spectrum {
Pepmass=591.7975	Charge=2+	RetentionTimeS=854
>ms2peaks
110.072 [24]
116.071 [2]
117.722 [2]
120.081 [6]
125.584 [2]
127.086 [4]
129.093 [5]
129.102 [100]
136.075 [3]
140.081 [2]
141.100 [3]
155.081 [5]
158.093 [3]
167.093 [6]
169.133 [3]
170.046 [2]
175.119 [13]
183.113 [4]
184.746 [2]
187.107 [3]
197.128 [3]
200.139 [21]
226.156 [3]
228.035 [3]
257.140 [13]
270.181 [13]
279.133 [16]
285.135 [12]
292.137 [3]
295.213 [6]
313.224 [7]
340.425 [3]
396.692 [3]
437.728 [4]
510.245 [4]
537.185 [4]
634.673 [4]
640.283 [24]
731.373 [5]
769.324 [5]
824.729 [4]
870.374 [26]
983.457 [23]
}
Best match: AKLTEGC[Propionamide]SFR
Certainty: 70%
Precursor neutral mass: 1181.580 Da
Peak labels: 870.374 [y7]; 640.283 [y5]; 983.457 [y8]; 200.139 [b2]; 175.119 [y1]; 313.224 [b3]; 295.213 [b3-H2O]; 120.081 [Imm-F]; 769.324 [y6]; 183.113 [b2-NH3]; 158.093 [y1-NH3]

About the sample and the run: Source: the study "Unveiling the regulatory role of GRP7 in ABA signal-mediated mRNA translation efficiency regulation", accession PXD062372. Source species: Arabidopsis thaliana. Proteins were digested with trypsin. The fragments were produced by HCD.